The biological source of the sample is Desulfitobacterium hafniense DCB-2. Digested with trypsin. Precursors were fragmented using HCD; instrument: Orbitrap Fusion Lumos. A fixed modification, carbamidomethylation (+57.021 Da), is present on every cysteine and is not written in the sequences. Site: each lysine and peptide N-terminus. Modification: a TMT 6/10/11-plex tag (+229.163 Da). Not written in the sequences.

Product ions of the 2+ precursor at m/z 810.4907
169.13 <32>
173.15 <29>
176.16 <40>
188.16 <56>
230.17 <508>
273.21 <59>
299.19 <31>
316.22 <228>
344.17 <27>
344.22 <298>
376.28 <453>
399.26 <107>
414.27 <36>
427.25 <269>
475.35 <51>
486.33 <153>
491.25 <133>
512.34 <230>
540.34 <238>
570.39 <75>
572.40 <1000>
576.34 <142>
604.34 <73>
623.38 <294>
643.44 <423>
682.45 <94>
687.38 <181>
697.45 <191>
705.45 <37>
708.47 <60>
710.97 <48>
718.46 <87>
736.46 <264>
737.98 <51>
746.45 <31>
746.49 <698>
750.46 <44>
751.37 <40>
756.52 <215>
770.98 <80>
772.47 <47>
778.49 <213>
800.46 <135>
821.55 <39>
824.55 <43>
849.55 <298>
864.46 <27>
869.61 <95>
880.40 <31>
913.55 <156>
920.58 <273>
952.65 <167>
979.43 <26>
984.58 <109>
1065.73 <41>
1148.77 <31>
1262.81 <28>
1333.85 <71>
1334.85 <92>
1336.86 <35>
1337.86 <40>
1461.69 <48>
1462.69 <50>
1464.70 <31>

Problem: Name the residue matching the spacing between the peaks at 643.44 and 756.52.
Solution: Gap of 113.08 observed, consistent with residue mass 113.08 for leucine or isoleucine (L/I).

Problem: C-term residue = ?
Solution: That is lysine (K).

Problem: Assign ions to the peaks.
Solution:
* 376.28 = y1 +K
* 475.35 = y2 +V
* 572.40 = y3 +P
* 643.44 = y4 +A
* 756.52 = y5 +L
* 869.61 = y6 +I
* 344.22 = b1 +N
* 491.25 = b2 +M(ox)
* 604.34 = b3 +I
* 751.37 = b4 +M(ox)
* 864.46 = b5 +I
* 952.65 = y7-CH4SO
* 1065.73 = y8-CH4SO
* 427.25 = b2-CH4SO
* 540.34 = b3-CH4SO
* 687.38 = b4-CH4SO
* 800.46 = b5-CH4SO
* 913.55 = b6-CH4SO
* 984.58 = b7-CH4SO
* 316.22 = a1
* 576.34 = a3
* 778.49 = p-CH4SO++
* 230.17 = whole tag

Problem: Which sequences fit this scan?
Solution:
1. NM(ox)IM(ox)ILAPVK: 99%